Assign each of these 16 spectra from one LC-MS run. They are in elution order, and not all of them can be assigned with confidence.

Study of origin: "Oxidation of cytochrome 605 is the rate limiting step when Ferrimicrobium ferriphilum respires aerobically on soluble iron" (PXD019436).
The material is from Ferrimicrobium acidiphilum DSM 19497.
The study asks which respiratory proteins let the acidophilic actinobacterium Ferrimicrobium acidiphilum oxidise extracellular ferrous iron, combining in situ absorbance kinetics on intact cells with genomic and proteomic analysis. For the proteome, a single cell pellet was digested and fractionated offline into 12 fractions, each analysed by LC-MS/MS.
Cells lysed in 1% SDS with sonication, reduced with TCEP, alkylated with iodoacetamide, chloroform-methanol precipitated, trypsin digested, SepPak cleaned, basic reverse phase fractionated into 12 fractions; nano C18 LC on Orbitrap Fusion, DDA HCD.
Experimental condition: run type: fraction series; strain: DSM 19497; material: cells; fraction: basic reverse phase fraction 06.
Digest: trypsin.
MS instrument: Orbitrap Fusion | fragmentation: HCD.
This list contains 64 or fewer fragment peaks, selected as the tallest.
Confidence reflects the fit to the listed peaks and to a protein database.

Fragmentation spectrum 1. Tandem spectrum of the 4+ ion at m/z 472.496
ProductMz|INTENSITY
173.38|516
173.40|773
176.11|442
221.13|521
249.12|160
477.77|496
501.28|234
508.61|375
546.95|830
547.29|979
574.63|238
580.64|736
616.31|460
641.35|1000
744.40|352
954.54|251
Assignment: FTDGGKPTEPLKDTGPAR [good]
Modifications: none; Molecular formula: C82H131N23O28; Taxon: Ferrimicrobium acidiphilum; Order not fixed by the main ion series: G4-K6, P7-E9, P10-L11, T14-R18
Ions assigned:
501.28  y(5)
616.31  y(6) +D
744.40  y(7) +K
954.54  y(9) +PL
477.77  y(9)²⁺
641.35  y(12)²⁺ +PTE
508.61  y(15)³⁺ +GGK
546.95  y(16)³⁺ +D
580.64  y(17)³⁺ +T
249.12  b(2) +FT
221.13  a(2)
547.29  y(16)³⁺ iso1

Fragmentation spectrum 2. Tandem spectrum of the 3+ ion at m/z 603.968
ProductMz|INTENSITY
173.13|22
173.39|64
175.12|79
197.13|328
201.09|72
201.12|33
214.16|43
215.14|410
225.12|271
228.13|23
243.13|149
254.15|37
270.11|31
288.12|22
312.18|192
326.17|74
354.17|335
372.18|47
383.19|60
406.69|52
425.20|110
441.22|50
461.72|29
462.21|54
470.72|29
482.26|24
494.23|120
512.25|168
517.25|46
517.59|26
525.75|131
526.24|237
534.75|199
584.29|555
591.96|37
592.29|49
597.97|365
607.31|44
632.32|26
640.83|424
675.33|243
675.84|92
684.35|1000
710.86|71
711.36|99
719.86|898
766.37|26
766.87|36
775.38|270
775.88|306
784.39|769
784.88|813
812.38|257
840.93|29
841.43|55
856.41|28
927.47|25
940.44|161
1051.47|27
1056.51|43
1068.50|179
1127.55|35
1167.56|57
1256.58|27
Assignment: Q[+0.9840]LEASLVQQHYAEHR [firm]
Modifications: deamidation on Q1; Molecular formula: C78H120N24O26; Taxon: Ferrimicrobium acidiphilum; Order not fixed by the main ion series: Y11-A12
Ions assigned:
175.12  y(1) +R
312.18  y(2) +H
441.22  y(3) +E
675.33  y(5) +YA
812.38  y(6) +H
406.69  y(6)²⁺
940.44  y(7) +Q
470.72  y(7)²⁺
1068.50  y(8) +Q
534.75  y(8)²⁺
1167.56  y(9) +V
584.29  y(9)²⁺
640.83  y(10)²⁺ +L
684.35  y(11)²⁺ +S
719.86  y(12)²⁺ +A
784.39  y(13)²⁺ +E
840.93  y(14)²⁺ +L
243.13  b(2) +Q[+0.9840]L
372.18  b(3) +E
461.72  y(7)-H2O²⁺
462.21  y(7)-NH3²⁺
1051.47  y(8)-NH3
525.75  y(8)-H2O²⁺
526.24  y(8)-NH3²⁺
632.32  y(10)-NH3²⁺
675.84  y(11)-NH3²⁺
710.86  y(12)-H2O²⁺
711.36  y(12)-NH3²⁺
775.38  y(13)-H2O²⁺
775.88  y(13)-NH3²⁺
225.12  b(2)-H2O
354.17  b(3)-H2O
425.20  b(4)-H2O
215.14  a(2)
597.97  prec-H2O³⁺
173.13  int. SL-CO
201.09  int. EA
201.12  int. SL
228.13  int. VQ
270.11  int. EAS-H2O
288.12  int. EAS
784.88  y(13)²⁺ iso1
841.43  y(14)²⁺ iso1

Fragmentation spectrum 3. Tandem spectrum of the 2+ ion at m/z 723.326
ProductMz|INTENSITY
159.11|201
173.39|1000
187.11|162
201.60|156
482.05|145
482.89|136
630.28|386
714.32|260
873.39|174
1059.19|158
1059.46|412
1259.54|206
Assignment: SVAEGETGHAFGHF [tentative]
Ions assigned:
873.39  y(8)
1059.46  y(10) +GE
1259.54  y(12) +AE
630.28  y(12)²⁺
187.11  b(2) +SV
159.11  a(2)
714.32  prec-H2O²⁺

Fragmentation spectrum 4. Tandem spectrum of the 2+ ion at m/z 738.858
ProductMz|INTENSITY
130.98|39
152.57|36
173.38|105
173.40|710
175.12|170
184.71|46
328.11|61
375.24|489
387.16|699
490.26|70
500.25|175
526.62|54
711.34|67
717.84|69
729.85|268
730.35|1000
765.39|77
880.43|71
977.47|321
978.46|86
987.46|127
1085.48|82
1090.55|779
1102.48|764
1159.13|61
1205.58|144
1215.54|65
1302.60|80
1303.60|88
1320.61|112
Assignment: RDDLPNFQ[+0.9840]DISR [good]; or RDDLPN[+0.9840]FQDISR [speculative]
These differ only in where the modification sits.
Modifications: deamidation on Q8; Molecular formula: C62H97N19O23; Taxon: Ferrimicrobium acidiphilum; Order not fixed by the main ion series: P5-N6, F7-Q8, I10-S11
Ions assigned, assuming the first:
175.12  y(1) +R
375.24  y(3) +IS
490.26  y(4) +D
977.47  y(8)
1090.55  y(9) +L
1205.58  y(10) +D
1320.61  y(11) +D
387.16  b(3) +RDD
500.25  b(4) +L
711.34  b(6) +PN
987.46  b(8) +FQ[+0.9840]
1102.48  b(9) +D
1302.60  b(11) +IS
729.85  prec-H2O²⁺
730.35  prec-NH3²⁺
1303.60  b(11) iso1

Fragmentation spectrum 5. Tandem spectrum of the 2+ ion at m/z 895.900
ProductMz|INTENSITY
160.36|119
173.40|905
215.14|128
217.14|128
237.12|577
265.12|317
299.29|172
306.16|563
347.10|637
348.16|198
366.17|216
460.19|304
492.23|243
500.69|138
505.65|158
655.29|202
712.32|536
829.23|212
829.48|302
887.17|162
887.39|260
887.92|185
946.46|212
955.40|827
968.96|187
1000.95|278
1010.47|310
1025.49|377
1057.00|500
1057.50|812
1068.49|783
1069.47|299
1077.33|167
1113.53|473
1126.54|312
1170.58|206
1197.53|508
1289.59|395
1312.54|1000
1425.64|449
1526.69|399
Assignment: TYTLDEINQ[+0.9840]GYADMR [fair]; or TYTLDEIN[+0.9840]QGYADMR [speculative]
These differ only in where the modification sits.
Taxon: Ferrimicrobium acidiphilum
Ions assigned, assuming the first:
306.16  y(2) +MR
492.23  y(4) +AD
655.29  y(5) +Y
712.32  y(6) +G
955.40  y(8) +NQ[+0.9840]
1068.49  y(9) +I
1197.53  y(10) +E
1312.54  y(11) +D
1425.64  y(12) +L
1526.69  y(13) +T
265.12  b(2) +TY
366.17  b(3) +T
348.16  b(3)-H2O
237.12  a(2)
887.39  prec-NH3²⁺
215.14  int. TL

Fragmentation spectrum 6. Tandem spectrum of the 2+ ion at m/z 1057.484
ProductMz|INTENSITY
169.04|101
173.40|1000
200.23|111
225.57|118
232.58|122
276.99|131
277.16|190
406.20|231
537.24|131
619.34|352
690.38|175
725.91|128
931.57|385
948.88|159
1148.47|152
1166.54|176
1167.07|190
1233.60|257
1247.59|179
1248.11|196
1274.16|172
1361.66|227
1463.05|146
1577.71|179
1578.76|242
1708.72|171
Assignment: YLEMSQ[+0.9840]QDEN[+0.9840]ALAGQLSSK [fair]; or YLEMSQ[+0.9840]Q[+0.9840]DENALAGQLSSK [speculative]; or YLEMSQQ[+0.9840]DEN[+0.9840]ALAGQLSSK [speculative]
These differ only in where the modification sits.
Taxon: Ferrimicrobium acidiphilum
Ions assigned, assuming the first:
619.34  y(6)
690.38  y(7) +A
1233.60  y(12)
1361.66  y(13) +Q
1577.71  y(15) +SQ[+0.9840]
277.16  b(2) +YL
406.20  b(3) +E
537.24  b(4) +M

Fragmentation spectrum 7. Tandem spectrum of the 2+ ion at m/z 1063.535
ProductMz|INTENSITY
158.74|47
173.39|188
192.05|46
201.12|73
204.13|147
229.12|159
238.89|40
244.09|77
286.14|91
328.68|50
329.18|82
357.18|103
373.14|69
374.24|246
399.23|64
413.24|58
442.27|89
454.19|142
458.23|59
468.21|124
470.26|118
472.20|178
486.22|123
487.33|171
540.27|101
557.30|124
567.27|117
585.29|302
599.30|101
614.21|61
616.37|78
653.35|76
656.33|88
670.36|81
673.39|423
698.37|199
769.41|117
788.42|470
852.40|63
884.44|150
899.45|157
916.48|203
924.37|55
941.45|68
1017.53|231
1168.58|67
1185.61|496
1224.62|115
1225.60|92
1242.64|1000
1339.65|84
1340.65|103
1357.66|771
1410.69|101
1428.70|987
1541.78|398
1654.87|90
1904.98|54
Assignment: VEAGDLLADGPATQN[+0.9840]GELGLGK [firm]
Modifications: deamidation on N15; Molecular formula: C90H148N24O35; Taxon: Ferrimicrobium acidiphilum; Order not fixed by the main ion series: V1-E2, A3-G4, P11-A12, G19-L20, G21-K22
Ions assigned:
204.13  y(2) +GK
374.24  y(4) +GL
487.33  y(5) +L
616.37  y(6) +E
673.39  y(7) +G
788.42  y(8) +N[+0.9840]
916.48  y(9) +Q
1017.53  y(10) +T
1185.61  y(12) +PA
1242.64  y(13) +G
1357.66  y(14) +D
1428.70  y(15) +A
1541.78  y(16) +L
1654.87  y(17) +L
229.12  b(2) +VE
357.18  b(4) +AG
472.20  b(5) +D
585.29  b(6) +L
698.37  b(7) +L
769.41  b(8) +A
884.44  b(9) +D
941.45  b(10) +G
899.45  y(9)-NH3
1168.58  y(12)-NH3
1224.62  y(13)-H2O
1225.60  y(13)-NH3
1339.65  y(14)-H2O
1340.65  y(14)-NH3
1410.69  y(15)-H2O
454.19  b(5)-H2O
567.27  b(6)-H2O
201.12  a(2)
329.18  a(4)
557.30  a(6)
244.09  int. QN[+0.9840]
286.14  int. GDL
373.14  int. EAGD
413.24  int. DLLA

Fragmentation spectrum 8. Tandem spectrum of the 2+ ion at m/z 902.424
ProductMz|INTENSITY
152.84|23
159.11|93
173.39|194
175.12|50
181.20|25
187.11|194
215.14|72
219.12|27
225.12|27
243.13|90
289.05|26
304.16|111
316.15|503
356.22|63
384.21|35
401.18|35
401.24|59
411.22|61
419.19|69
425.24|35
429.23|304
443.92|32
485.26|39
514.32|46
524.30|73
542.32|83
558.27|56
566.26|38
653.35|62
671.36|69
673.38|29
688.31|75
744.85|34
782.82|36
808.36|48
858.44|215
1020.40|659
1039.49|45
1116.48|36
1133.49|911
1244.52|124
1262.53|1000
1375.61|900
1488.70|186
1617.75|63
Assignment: SVEILELN[-17.0265]DQNFDER [fair]
Ions assigned:
175.12  y(1) +R
304.16  y(2) +E
419.19  y(3) +D
566.26  y(4) +F
808.36  y(6) +QN
1020.40  y(8) +N[-17.0265]D
1133.49  y(9) +L
1262.53  y(10) +E
1375.61  y(11) +L
688.31  y(11)²⁺
1488.70  y(12) +I
744.85  y(12)²⁺
1617.75  y(13) +E
187.11  b(2) +SV
316.15  b(3) +E
429.23  b(4) +I
542.32  b(5) +L
671.36  b(6) +E
1244.52  y(10)-H2O
411.22  b(4)-H2O
524.30  b(5)-H2O
653.35  b(6)-H2O
159.11  a(2)
401.24  a(4)
514.32  a(5)
215.14  int. EI-CO
225.12  int. EI-H2O
243.13  int. EI
356.22  int. EIL
485.26  int. EILE

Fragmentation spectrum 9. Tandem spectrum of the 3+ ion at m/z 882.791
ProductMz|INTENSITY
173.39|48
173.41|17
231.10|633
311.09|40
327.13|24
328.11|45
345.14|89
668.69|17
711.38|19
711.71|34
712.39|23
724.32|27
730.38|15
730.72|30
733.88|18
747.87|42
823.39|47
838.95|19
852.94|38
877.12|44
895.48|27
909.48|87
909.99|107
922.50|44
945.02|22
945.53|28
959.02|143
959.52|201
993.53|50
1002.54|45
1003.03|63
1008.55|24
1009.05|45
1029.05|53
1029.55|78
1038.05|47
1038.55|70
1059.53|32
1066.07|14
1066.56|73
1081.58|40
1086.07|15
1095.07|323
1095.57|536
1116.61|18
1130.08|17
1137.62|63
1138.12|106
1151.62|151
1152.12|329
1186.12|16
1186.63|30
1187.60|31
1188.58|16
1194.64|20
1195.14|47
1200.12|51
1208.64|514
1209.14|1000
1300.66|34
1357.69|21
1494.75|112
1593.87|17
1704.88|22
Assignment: WVDWHVVHQLGHPILVSAGGINPD [firm]
Modifications: none; Molecular formula: C123H180N34O32; Taxon: Ferrimicrobium acidiphilum; Order not fixed by the main ion series: W1-H5, V7-L10, P13-I14, P23-D24
Ions assigned:
231.10  y(2) +PD
345.14  y(3) +N
724.32  b(5)
823.39  b(6) +V
1300.66  b(10)
1357.69  b(11) +G
1494.75  b(12) +H
747.87  b(12)²⁺
1704.88  b(14) +PI
852.94  b(14)²⁺
909.48  b(15)²⁺ +L
959.02  b(16)²⁺ +V
1002.54  b(17)²⁺ +S
1038.05  b(18)²⁺ +A
1066.56  b(19)²⁺ +G
1095.07  b(20)²⁺ +G
1151.62  b(21)²⁺ +I
1208.64  b(22)²⁺ +N
327.13  y(3)-H2O
328.11  y(3)-NH3
1038.55  y(11)-NH3
993.53  b(17)-H2O²⁺
1029.05  b(18)-H2O²⁺
1086.07  b(20)-H2O²⁺
1200.12  b(22)-NH3²⁺
877.12  prec-NH3³⁺
909.99  b(15)²⁺ iso1
959.52  b(16)²⁺ iso1
1003.03  b(17)²⁺ iso1
1029.55  b(18)-H2O²⁺ iso1
1095.57  b(20)²⁺ iso1
1152.12  b(21)²⁺ iso1
1209.14  b(22)²⁺ iso1

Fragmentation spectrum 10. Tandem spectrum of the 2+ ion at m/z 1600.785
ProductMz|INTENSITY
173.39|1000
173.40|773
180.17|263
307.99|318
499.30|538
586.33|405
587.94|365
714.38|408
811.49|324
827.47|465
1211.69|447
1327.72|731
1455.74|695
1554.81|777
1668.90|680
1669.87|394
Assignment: EAVEDAVQENYEGVIVEN[+0.9840]GLDVIQSPNLR [good]
Modifications: deamidation on N18; Molecular formula: C137H218N36O52; Taxon: Ferrimicrobium acidiphilum; Order not fixed by the main ion series: E1-I15, E17-N18, G19-V22, P26-R29
Ions assigned:
499.30  y(4)
586.33  y(5) +S
714.38  y(6) +Q
827.47  y(7) +I
1211.69  y(11)
1455.74  y(13) +EN[+0.9840]
1554.81  y(14) +V

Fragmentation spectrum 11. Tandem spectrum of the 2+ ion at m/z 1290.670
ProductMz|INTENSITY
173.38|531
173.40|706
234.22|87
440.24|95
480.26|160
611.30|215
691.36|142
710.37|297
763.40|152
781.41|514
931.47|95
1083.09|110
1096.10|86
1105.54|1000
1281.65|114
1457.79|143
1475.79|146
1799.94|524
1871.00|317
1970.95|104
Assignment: GIAHTMVAPALNLSVPMWGLSGTEK [good]
Modifications: none; Molecular formula: C115H186N30O33S2; Taxon: Ferrimicrobium acidiphilum; Order not fixed by the main ion series: G1-T5, P9-V15, P16-W18, G19-K25
Ions assigned:
691.36  y(7)
1105.54  y(10) +PMW
1799.94  y(17)
1871.00  y(18) +A
480.26  b(5)
611.30  b(6) +M
710.37  b(7) +V
781.41  b(8) +A
763.40  b(8)-H2O
1457.79  b(15)-H2O

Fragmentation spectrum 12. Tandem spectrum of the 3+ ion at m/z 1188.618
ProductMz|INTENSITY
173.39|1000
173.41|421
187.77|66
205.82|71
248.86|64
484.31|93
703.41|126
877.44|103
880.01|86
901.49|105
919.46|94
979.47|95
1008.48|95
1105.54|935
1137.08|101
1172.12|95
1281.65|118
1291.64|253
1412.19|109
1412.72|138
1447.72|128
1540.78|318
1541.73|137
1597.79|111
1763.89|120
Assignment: AVSLLNAAAGN[+0.9840]GIAHTMVAPALN[+0.9840]LSVPMWGLSGTEK [speculative]; or AVSLLNAAAGNGIAHTMVAPALN[+0.9840]LSVPMWGLSGTEK with an M+1 precursor [speculative]; or AVSLLN[+0.9840]AAAGN[+0.9840]GIAHTMVAPALNLSVPMWGLSGTEK [speculative]; or AVSLLN[+0.9840]AAAGNGIAHTMVAPALN[+0.9840]LSVPMWGLSGTEK [speculative]
Ions assigned, assuming the first:
877.44  y(8)
1008.48  y(9) +M
1105.54  y(10) +P
1291.64  y(12) +SV
1412.72  y(28)²⁺
1540.78  y(31)²⁺ +NAA
484.31  b(5)
1763.89  b(19)
1137.08  b(24)²⁺
1172.12  b(25)-NH3²⁺

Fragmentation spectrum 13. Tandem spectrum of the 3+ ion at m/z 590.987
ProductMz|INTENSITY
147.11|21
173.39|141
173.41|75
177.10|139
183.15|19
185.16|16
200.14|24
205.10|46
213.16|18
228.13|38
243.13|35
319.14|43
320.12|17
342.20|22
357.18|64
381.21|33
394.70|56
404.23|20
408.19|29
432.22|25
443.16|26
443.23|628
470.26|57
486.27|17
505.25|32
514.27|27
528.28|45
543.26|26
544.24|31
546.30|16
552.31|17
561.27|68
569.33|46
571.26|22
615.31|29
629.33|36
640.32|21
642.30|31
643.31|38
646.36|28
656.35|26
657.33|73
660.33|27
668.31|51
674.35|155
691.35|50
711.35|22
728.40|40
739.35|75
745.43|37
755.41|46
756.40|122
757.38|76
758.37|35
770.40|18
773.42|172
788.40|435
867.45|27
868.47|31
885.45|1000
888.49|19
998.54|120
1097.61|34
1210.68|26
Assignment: GFNLQ[+0.9840]LVLPPYFYAK [good]; or GFN[+0.9840]LQLVLPPYFYAK [speculative]
These differ only in where the modification sits.
Modifications: deamidation on Q5; Molecular formula: C89H127N17O21; Taxon: Ferrimicrobium acidiphilum; Order not fixed by the main ion series: G1-F2, Y13-A14
Ions assigned, assuming the first:
147.11  y(1) +K
381.21  y(3) +YA
528.28  y(4) +F
691.35  y(5) +Y
788.40  y(6) +P
394.70  y(6)²⁺
885.45  y(7) +P
443.23  y(7)²⁺
998.54  y(8) +L
1097.61  y(9) +V
1210.68  y(10) +L
205.10  b(2) +GF
319.14  b(3) +N
432.22  b(4) +L
561.27  b(5) +Q[+0.9840]
674.35  b(6) +L
773.42  b(7) +V
200.14  y(2)-H2O
543.26  b(5)-H2O
544.24  b(5)-NH3
656.35  b(6)-H2O
657.33  b(6)-NH3
755.41  b(7)-H2O
756.40  b(7)-NH3
177.10  a(2)
404.23  a(4)
745.43  a(7)
185.16  int. LV-CO
213.16  int. LV
228.13  int. NL
243.13  int. LQ[+0.9840]
342.20  int. Q[+0.9840]LV
357.18  int. NLQ[+0.9840]
408.19  int. PYF
470.26  int. NLQ[+0.9840]L
505.25  int. PPYF
571.26  int. PYFY
668.31  int. PPYFY
739.35  int. PPYFYA

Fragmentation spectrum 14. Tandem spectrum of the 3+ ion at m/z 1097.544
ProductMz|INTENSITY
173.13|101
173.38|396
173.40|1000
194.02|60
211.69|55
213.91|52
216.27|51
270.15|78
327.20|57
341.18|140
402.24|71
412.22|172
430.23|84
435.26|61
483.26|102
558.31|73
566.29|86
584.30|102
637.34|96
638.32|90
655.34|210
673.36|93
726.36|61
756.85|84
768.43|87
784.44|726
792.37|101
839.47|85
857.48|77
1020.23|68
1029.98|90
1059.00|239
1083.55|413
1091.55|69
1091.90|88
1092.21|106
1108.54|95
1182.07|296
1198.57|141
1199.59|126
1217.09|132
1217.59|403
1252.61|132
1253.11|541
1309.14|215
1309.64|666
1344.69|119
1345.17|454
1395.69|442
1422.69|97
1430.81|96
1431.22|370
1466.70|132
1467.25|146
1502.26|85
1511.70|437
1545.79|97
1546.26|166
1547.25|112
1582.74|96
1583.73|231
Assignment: not identified

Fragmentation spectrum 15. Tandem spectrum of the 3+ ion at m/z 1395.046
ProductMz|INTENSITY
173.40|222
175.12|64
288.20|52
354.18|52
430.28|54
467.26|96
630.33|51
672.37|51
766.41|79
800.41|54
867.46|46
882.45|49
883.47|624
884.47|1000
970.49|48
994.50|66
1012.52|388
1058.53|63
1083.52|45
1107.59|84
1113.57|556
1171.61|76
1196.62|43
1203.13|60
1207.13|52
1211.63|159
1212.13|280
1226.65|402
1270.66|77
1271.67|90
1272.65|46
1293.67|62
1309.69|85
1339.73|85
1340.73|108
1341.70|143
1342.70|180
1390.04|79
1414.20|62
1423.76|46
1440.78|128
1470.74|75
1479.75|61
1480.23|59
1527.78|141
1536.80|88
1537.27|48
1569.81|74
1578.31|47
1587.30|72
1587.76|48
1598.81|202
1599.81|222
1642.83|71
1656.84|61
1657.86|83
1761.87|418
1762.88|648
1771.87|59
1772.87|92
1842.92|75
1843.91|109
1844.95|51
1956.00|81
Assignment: FNLTPVAHNLYAWAYPGAAGILADSETLLTQ[+0.9840]PNNQAAIR [tentative]; or FNLTPVAHNLYAWAYPGAAGILADSETLLTQPNNQ[+0.9840]AAIR [speculative]; or FNLTPVAHNLYAWAYPGAAGILADSETLLTQPN[+0.9840]NQAAIR [speculative]; or FNLTPVAHNLYAWAYPGAAGILADSETLLTQPNN[+0.9840]QAAIR [speculative]
These differ only in where the modification sits.
Taxon: Ferrimicrobium acidiphilum
Ions assigned, assuming the first:
175.12  y(1) +R
288.20  y(2) +I
430.28  y(4) +AA
883.47  y(8)
1012.52  y(9) +Q[+0.9840]
1113.57  y(10) +T
1226.65  y(11) +L
1339.73  y(12) +L
1440.78  y(13) +T
1569.81  y(14) +E
1656.84  y(15) +S
1771.87  y(16) +D
1842.92  y(17) +A
1956.00  y(18) +L
1211.63  y(24)²⁺
672.37  b(6)
994.50  b(9) +AHN
1107.59  b(10) +L
1270.66  b(11) +Y
1341.70  b(12) +A
1527.78  b(13) +W
1598.81  b(14) +A
1761.87  b(15) +Y
1423.76  y(13)-NH3
1203.13  y(24)-NH3²⁺
1414.20  b(27)-NH3²⁺
1470.74  b(28)-NH3²⁺
354.18  int. PGAAG
467.26  int. PGAAGI
1212.13  y(24)²⁺ iso1
1271.67  b(11) iso1
1340.73  y(12) iso1
1342.70  b(12) iso1
1599.81  b(14) iso1
1657.86  y(15) iso1
1762.88  b(15) iso1
1772.87  y(16) iso1
1843.91  y(17) iso1

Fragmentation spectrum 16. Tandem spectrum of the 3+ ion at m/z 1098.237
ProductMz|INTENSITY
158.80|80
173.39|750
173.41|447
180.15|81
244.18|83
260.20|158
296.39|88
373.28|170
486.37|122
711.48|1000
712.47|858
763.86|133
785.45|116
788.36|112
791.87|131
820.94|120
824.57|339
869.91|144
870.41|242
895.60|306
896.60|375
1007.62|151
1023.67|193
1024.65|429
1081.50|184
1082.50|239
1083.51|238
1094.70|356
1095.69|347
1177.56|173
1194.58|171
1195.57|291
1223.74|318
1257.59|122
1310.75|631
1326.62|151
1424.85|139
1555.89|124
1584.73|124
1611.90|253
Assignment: AMTTFSSQ[+0.9840]QVLMQAGVGMLSQ[+0.9840]AQALPQLILK [speculative]; or AMTTFSSQ[+0.9840]QVLMQAGVGMLSQAQ[+0.9840]ALPQLILK [speculative]; or AMTTFSSQQ[+0.9840]VLMQAGVGMLSQ[+0.9840]AQALPQLILK [speculative]; or AMTTFSSQQ[+0.9840]VLMQAGVGMLSQAQ[+0.9840]ALPQLILK [speculative]
These differ only in where the modification sits.
Ions assigned, assuming the first:
260.20  y(2) +LK
373.28  y(3) +I
486.37  y(4) +L
711.48  y(6) +PQ
824.57  y(7) +L
895.60  y(8) +A
1023.67  y(9) +Q
1094.70  y(10) +A
1223.74  y(11) +Q[+0.9840]
1310.75  y(12) +S
1611.90  y(15) +GML
1082.50  b(10)
1195.57  b(11) +L
1326.62  b(12) +M
1177.56  b(11)-H2O